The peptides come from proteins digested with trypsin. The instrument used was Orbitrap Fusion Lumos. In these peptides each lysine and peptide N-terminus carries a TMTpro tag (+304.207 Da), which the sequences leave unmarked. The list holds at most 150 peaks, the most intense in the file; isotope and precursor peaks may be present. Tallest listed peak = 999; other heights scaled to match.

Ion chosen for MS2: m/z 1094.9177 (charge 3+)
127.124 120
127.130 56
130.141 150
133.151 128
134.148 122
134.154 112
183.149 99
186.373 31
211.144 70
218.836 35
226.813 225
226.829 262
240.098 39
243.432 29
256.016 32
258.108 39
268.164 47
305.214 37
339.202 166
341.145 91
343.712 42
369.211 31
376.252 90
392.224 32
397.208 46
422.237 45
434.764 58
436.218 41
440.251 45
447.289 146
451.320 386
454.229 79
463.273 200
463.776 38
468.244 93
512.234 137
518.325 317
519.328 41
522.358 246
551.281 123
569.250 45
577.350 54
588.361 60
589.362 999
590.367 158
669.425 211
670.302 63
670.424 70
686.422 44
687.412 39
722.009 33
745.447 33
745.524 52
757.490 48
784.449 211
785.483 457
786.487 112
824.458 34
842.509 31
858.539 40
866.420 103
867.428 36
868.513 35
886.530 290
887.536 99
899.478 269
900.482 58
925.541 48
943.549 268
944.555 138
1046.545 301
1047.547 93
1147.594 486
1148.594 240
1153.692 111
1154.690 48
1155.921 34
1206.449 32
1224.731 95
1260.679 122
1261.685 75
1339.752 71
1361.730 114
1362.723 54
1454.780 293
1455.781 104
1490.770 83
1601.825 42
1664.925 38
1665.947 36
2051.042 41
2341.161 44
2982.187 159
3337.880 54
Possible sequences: {"AAAAPVTGPLADDPIQETITFDDFAK": "99%"}
PTMs: only the fixed ones | Calculated mass: 3281.7317 Da | Mass error: -0.1 ppm | Backbone bonds with an ion: 23 of 25 | Observed mass: 3281.731 Da | Order not shown by the fragments: P9-L10, P14-I15
Peaks accounted for: 589.362 -> b4, 1147.594 -> y7, 785.483 -> b6, 451.320 -> y1, 518.325 -> b3, 1046.545 -> y6, 1454.780 -> b13, 886.530 -> b7, 899.478 -> y5, 943.549 -> b8, 522.358 -> y2, 1148.594 -> y7 isotope, 669.425 -> y3, 784.449 -> y4, 339.202 -> int(PIQ), 590.367 -> b4 isotope, 130.141 -> reporter, 447.289 -> b2, 944.555 -> b8 isotope, 512.234 -> int(PLADD), 133.151 -> reporter, 1260.679 -> y8, 134.148 -> reporter, 127.124 -> reporter, 1361.730 -> y9, 786.487 -> b6 isotope, 134.154 -> reporter, 1153.692 -> b10, 1455.781 -> b13 isotope, 183.149 -> int(PL-CO), 887.536 -> b7 isotope, 1224.731 -> b11, 468.244 -> int(PIQE), 1047.547 -> y6 isotope, 376.252 -> b1, 1490.770 -> y10, 454.229 -> int(DPIQ), 1261.685 -> y8 isotope, 1339.752 -> b12, 211.144 -> int(PL), 670.424 -> y3 isotope, 900.482 -> y5 isotope, 127.130 -> reporter, 1362.723 -> y9 isotope, 925.541 -> b8-H2O, 1154.690 -> b10 isotope, 757.490 -> a6, 268.164 -> int(APV), 397.208 -> int(PLAD), 686.422 -> b5, 519.328 -> b3 isotope, 858.539 -> a7, 258.108 -> int(QE), 240.098 -> int(QE-H2O), 1664.925 -> b15, 305.214 -> intact tag, 868.513 -> b7-H2O, 369.211 -> int(APVT)